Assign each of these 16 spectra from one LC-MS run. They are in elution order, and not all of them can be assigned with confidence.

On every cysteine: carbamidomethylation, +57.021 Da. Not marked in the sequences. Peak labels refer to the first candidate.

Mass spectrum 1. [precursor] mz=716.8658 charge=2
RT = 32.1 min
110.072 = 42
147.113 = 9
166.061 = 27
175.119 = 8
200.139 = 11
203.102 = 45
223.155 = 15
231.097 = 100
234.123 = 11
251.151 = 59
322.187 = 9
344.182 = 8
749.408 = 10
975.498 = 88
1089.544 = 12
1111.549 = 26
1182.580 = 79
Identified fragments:
m/z 147.113: y1 +K
m/z 749.408: y7
m/z 975.498: y9 +PE
m/z 1089.544: y10 +N
m/z 231.097: b2 +TE
m/z 344.182: b3 +L
m/z 203.102: a2
Leading candidate: TELNPETGQ[Deamidated]TTIK
Posterior probability: 80%
Competing matches: something else, 20%

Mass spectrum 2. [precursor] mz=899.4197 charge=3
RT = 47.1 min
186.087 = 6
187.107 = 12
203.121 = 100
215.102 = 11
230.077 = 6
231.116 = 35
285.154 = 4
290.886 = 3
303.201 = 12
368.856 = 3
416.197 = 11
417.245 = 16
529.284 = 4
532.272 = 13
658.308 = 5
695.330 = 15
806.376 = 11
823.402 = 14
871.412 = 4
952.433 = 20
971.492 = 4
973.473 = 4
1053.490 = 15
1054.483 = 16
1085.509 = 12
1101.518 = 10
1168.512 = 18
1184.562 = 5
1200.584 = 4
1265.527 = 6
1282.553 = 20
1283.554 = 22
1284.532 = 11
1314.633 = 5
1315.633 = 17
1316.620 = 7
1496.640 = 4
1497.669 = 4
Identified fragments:
m/z 303.201: y3 +GVK
m/z 417.245: y4 +N
m/z 532.272: y5 +D
m/z 695.330: y6 +Y
m/z 823.402: y7 +Q
m/z 952.433: y8 +E
m/z 1053.490: y9 +T
m/z 1168.512: y10 +D
m/z 1282.553: y11 +N
m/z 1496.640: y13 +DV
m/z 231.116: b2 +MV
m/z 416.197: b4 +GQ
m/z 529.284: b5 +L
m/z 1101.518: b10
m/z 1200.584: b11 +V
m/z 1315.633: b12 +D
m/z 658.308: b12++
m/z 806.376: y7-NH3
m/z 1265.527: y11-NH3
m/z 203.121: a2
m/z 186.087: internal GQ
m/z 187.107: internal VD-CO
m/z 215.102: internal VD
m/z 230.077: internal ND
m/z 285.154: internal VGQ
m/z 1283.554: y11 13C
Leading candidate: MVGQLQ[Deamidated]KGEEVDVNDTEQYDNGVK
Posterior probability: 55%
Competing matches: MVGQLQKGEEVDVNDTEQYDNGVK as its M+1 isotope, 15%; something else, 30%
The 1 Da shift has two readings: isotope or deamidation.

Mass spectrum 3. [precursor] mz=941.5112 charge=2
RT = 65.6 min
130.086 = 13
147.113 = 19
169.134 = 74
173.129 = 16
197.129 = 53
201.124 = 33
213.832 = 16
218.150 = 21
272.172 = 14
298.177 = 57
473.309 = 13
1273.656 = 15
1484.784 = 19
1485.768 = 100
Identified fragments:
m/z 147.113: y1 +K
m/z 218.150: y2 +A
m/z 473.309: y5 +AAL
m/z 1484.784: y15
m/z 201.124: b2 +SL
m/z 298.177: b3 +P
m/z 130.086: y1-NH3
m/z 173.129: a2
m/z 169.134: internal PV-CO
m/z 197.129: internal PV
Leading candidate: SLPVPDGLDGSRVDAALAK as its M+1 isotope
Posterior probability: 90%
Stretches of unproven order: S1-L2, P5-D14, A15-L17

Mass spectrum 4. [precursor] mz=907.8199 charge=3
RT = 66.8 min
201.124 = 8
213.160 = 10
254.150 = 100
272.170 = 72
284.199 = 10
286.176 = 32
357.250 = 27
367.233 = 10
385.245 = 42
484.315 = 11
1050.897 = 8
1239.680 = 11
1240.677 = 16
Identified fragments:
m/z 272.170: y2 +PR
m/z 1239.680: y11
m/z 201.124: b2 +VT
m/z 385.245: b4 +AL
m/z 484.315: b5 +V
m/z 254.150: b3-H2O
m/z 367.233: b4-H2O
m/z 357.250: a4
m/z 213.160: internal LV
m/z 284.199: internal ALV
m/z 286.176: internal TAL
m/z 1240.677: y11 13C
Leading candidate: VTALVAANDPATGAIDLPGSVQTREPR as its M+2 isotope
Posterior probability: 55%
Competing matches: something else, 45%

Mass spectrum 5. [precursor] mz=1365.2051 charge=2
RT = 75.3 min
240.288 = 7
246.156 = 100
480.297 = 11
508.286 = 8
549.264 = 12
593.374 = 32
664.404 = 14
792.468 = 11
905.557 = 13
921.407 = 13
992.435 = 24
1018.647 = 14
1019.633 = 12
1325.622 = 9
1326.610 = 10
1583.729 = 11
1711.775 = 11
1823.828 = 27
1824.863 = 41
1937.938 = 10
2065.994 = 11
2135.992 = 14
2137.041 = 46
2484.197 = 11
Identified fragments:
m/z 246.156: y2 +AR
m/z 549.264: y5 +TSD
m/z 921.407: y8 +GWE
m/z 992.435: y9 +A
m/z 1325.622: y12 +GYI
m/z 1583.729: y14 +Q[Deamidated]E
m/z 1711.775: y15 +Q
m/z 1824.863: y16 +L
m/z 1937.938: y17 +I
m/z 2065.994: y18 +Q
m/z 2137.041: y19 +A
m/z 480.297: b4
m/z 593.374: b5 +I
m/z 664.404: b6 +A
m/z 792.468: b7 +Q
m/z 905.557: b8 +I
m/z 1018.647: b9 +L
m/z 2484.197: b22
Leading candidate: LKTHIAQILQQ[Deamidated]EGYIAGWETSDAR
Posterior probability: 50%
Competing matches: LKTHIAQILQ[Deamidated]QEGYIAGWETSDAR, 45%
The site of the modification is ambiguous.

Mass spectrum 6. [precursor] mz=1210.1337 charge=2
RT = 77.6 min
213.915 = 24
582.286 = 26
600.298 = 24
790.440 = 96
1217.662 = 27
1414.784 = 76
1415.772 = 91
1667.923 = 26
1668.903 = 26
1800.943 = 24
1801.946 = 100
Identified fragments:
m/z 790.440: y8
m/z 1414.784: y14
m/z 1800.943: y18
m/z 600.298: b7-H2O
m/z 1801.946: y18 13C
Leading candidate: LGTGSTTPTSTPTPVVMPAGVTFAK as its M+1 isotope
Posterior probability: 60%
Competing matches: something else, 40%

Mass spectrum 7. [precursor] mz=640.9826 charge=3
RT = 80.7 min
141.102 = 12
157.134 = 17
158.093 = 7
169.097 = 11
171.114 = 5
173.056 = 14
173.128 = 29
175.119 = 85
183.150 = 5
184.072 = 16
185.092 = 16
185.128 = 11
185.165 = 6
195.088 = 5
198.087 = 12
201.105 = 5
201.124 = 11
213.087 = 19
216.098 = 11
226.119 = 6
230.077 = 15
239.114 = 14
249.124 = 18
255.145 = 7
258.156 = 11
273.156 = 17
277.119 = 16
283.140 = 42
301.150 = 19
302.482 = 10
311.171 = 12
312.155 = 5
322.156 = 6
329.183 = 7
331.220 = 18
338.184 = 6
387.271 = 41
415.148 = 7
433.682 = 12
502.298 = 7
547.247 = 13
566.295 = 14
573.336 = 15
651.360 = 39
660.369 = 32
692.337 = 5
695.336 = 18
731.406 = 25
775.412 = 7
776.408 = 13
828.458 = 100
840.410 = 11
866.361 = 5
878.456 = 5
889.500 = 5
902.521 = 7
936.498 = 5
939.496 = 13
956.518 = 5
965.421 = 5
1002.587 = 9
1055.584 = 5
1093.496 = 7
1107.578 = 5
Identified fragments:
m/z 175.119: y1 +R
m/z 387.271: y3 +VL
m/z 502.298: y4 +D
m/z 573.336: y5 +A
m/z 660.369: y6 +S
m/z 731.406: y7 +A
m/z 828.458: y8 +P
m/z 956.518: y9 +Q
m/z 1055.584: y10 +V
m/z 301.150: b4
m/z 866.361: b9
m/z 965.421: b10 +V
m/z 1093.496: b11 +Q
m/z 158.093: y1-NH3
m/z 939.496: y9-NH3
m/z 184.072: b3-H2O
m/z 283.140: b4-H2O
m/z 273.156: a4
m/z 141.102: internal PA-CO
m/z 169.097: internal PA
m/z 171.114: internal GI
m/z 226.119: internal QP
Leading candidate: GSGVLEGIDVQPASADVLR and a calcium ion in place of two protons (+37.947 Da), position not fixed by the fragments
Posterior probability: 90%

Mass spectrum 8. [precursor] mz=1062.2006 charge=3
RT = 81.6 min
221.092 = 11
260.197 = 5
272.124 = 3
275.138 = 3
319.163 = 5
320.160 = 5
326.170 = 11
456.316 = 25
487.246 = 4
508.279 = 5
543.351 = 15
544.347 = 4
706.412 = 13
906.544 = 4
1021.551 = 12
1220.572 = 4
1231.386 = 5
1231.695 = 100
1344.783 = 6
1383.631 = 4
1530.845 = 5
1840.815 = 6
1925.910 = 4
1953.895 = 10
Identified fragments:
m/z 260.197: y2 +LK
m/z 456.316: y4 +PV
m/z 543.351: y5 +S
m/z 706.412: y6 +Y
m/z 906.544: y8 +SI
m/z 1021.551: y9 +D
m/z 1231.695: y11 +PI
m/z 1344.783: y12 +I
m/z 1530.845: y14 +GQ[Deamidated]
m/z 221.092: b2 +GY
m/z 320.160: b3 +V
m/z 1220.572: b11
m/z 1383.631: b12 +Y
m/z 1840.815: b17
m/z 1953.895: b18 +I
m/z 1925.910: a18
m/z 272.124: internal AEA
m/z 326.170: internal PID
Leading candidate: GYVSATQNRNEYAEAGQ[Deamidated]IPIDSIYSPVLK
Posterior probability: 85%
Competing matches: something else, 15%
Stretches of unproven order: G1-Y2, S4-E11, A13-A15, G16-Q17, P19-I20, S22-I23, P26-V27, L28-K29

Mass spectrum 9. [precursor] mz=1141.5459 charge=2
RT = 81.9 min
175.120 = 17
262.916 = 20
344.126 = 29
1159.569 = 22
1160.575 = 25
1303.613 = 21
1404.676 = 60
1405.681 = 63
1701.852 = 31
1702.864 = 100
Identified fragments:
m/z 175.120: y1 +R
m/z 1159.569: y10
m/z 1303.613: y12 +GS
m/z 1404.676: y13 +T
m/z 1701.852: y16 +PTV
m/z 344.126: b3-H2O
m/z 1160.575: y10 13C
m/z 1405.681: y13 13C
m/z 1702.864: y16 13C
Leading candidate: ETMFAPTVTGSPMQNACAVIR as its M+1 isotope
Posterior probability: 90%
Stretches of unproven order: E1-A5, P6-V8, G10-S11, P12-I20

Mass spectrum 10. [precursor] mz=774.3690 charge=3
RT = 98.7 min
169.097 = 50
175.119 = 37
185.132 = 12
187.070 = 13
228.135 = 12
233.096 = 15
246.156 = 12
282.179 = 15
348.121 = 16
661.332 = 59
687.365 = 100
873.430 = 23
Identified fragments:
m/z 175.119: y1 +R
m/z 246.156: y2 +A
m/z 687.365: y6
m/z 873.430: y8 +GE
m/z 233.096: b2 +MT
m/z 348.121: b3 +D
m/z 169.097: internal PA
m/z 187.070: internal DA
Leading candidate: MTDLPAIVDADTGFGEPMNVAR as its M+1 isotope
Posterior probability: 90%
Stretches of unproven order: M1-T2, L4-F14, G15-E16, P17-V20

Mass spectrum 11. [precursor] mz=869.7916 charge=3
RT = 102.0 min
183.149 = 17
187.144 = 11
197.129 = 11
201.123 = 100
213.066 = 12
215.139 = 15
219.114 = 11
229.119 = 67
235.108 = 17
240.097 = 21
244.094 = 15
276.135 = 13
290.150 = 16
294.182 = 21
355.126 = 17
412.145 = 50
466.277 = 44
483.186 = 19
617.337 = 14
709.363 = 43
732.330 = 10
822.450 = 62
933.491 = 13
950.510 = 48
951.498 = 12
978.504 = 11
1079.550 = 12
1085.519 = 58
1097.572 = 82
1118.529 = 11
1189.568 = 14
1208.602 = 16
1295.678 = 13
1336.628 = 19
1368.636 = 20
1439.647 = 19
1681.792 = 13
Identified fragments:
m/z 466.277: y3 +KYR
m/z 709.363: y5 +QD
m/z 822.450: y6 +I
m/z 950.510: y7 +Q
m/z 1097.572: y8 +F
m/z 229.119: b2 +DL
m/z 1085.519: b9
m/z 933.491: y7-NH3
m/z 1079.550: y8-H2O
m/z 201.123: a2
m/z 187.144: internal LT-CO
m/z 197.129: internal LT-H2O
m/z 215.139: internal LT
m/z 244.094: internal QD
m/z 276.135: internal FQ
Leading candidate: DLYSSYKDLPLTIFQIQDKYR as its M+1 isotope
Posterior probability: 90%
Stretches of unproven order: D1-L2, Y3-L9, P10-I13, Q17-D18, K19-R21

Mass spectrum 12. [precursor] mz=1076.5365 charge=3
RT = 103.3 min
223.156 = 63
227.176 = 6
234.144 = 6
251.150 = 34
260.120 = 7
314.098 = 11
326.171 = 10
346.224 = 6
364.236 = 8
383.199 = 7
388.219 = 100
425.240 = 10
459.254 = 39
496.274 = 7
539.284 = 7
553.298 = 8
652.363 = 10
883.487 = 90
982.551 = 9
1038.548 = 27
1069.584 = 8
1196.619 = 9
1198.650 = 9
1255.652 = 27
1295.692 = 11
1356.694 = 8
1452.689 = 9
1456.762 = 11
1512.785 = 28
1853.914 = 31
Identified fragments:
m/z 234.144: y2 +SK
m/z 388.219: y4 +PG
m/z 459.254: y5 +A
m/z 883.487: y9
m/z 982.551: y10 +V
m/z 1069.584: y11 +S
m/z 1198.650: y12 +E
m/z 1255.652: y13 +G
m/z 1356.694: y14 +T
m/z 553.298: b6
m/z 652.363: b7 +V
m/z 1038.548: b11
m/z 1196.619: b13 +SA
m/z 1295.692: b14 +V
m/z 326.171: internal PVE
m/z 425.240: internal VPVE
m/z 496.274: internal PVEVA
m/z 539.284: internal PADGVV
Leading candidate: IPADGVVTEGVSAVDESMLTGESVPVEVAPGSK as its M+1 isotope
Posterior probability: 90%
Stretches of unproven order: I1-V6, T8-V11, S12-A13, D15-L19, P25-V28, P30-G31, S32-K33

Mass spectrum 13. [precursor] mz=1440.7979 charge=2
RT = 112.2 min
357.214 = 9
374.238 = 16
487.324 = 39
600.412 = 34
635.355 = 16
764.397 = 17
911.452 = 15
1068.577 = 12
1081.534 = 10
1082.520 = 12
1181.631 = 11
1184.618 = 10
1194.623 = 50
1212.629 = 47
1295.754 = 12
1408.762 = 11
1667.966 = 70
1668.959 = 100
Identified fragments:
m/z 374.238: y3 +NIK
m/z 487.324: y4 +L
m/z 600.412: y5 +I
m/z 1667.966: y15
m/z 635.355: b6
m/z 764.397: b7 +E
m/z 1212.629: b11
m/z 357.214: y3-NH3
m/z 1081.534: b10-H2O
m/z 1194.623: b11-H2O
m/z 1668.959: y15 13C
Leading candidate: IDGVLHEFSTIPGVKEDVTEIILNIK as its M+1 isotope
Posterior probability: 90%
Stretches of unproven order: I1-H6, F8-I11, P12-I21, N24-K26

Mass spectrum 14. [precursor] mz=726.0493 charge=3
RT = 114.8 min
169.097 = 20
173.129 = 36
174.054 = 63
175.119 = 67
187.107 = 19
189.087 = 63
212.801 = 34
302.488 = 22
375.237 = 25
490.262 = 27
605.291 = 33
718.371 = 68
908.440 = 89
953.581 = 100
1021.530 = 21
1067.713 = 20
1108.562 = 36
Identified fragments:
m/z 175.119: y1 +R
m/z 375.237: y3 +LS
m/z 490.262: y4 +D
m/z 605.291: y5 +D
m/z 718.371: y6 +L
m/z 908.440: y7 +W[Trp->Kynurenin]
m/z 1021.530: y8 +I
m/z 1108.562: y9 +S
m/z 189.087: b2 +ST
m/z 169.097: internal VS-H2O
m/z 187.107: internal VS
Leading candidate: STPTAQLAAAGVSIW[Trp->Kynurenin]LDDLSR
Posterior probability: 40%
Competing matches: something else, 60%

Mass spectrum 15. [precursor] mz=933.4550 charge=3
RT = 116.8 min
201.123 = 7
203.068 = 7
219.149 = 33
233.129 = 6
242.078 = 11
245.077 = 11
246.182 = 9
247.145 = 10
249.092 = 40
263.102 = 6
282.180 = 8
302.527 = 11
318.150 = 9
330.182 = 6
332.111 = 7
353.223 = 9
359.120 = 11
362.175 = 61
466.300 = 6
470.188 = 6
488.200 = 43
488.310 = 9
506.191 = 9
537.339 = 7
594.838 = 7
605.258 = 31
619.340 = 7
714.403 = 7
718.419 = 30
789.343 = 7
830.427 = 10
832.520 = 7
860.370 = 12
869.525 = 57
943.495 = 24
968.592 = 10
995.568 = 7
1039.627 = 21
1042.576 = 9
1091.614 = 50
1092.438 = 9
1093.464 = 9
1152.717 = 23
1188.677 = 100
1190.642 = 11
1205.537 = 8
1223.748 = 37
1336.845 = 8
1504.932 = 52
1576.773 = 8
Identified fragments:
m/z 246.182: y2 +VK
m/z 488.310: y4 +EL
m/z 619.340: y5 +M
m/z 718.419: y6 +V
m/z 1091.614: y9 +PYI
m/z 1188.677: y10 +P
m/z 594.838: y10++
m/z 1576.773: y14
m/z 247.145: b2 +VF
m/z 362.175: b3 +D
m/z 605.258: b6 +AGD
m/z 789.343: b8 +PS
m/z 219.149: a2
m/z 203.068: internal SD
m/z 245.077: internal DE
m/z 263.102: internal FD
m/z 332.111: internal SDE
m/z 359.120: internal DAGD
Leading candidate: VFDAGDPSTSEIGSDEPPYIVMELVK as its M+3 isotope
Posterior probability: 90%
Stretches of unproven order: V1-F2, A4-D6, P7-S8, T9-I12, G13-E16, P18-I20, E23-L24, V25-K26

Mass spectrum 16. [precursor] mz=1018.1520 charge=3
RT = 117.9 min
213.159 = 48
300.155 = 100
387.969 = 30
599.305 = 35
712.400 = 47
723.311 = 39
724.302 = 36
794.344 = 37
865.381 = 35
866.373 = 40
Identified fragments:
m/z 723.311: y7
m/z 794.344: y8 +A
m/z 865.381: y9 +A
m/z 300.155: b3 +GEL
m/z 599.305: b6 +VEA
m/z 712.400: b7 +I
m/z 213.159: internal LV
Leading candidate: GELVEAIQDLGAAGISCATSELAANGNSGM[Oxidation]K as its M+2 isotope
Posterior probability: 55%
Competing matches: GELVEAIQ[Deamidated]DLGAAGISCATSELAANGNSGM[Oxidation]K as its M+1 isotope, 5%; something else, 40%
The 1 Da shift has two readings: isotope or deamidation.

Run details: The sample derives from Microbacterium sp. Experimental condition: strain: HG3. The proteins underwent trypsin digestion. The instrument used was Q Exactive HF.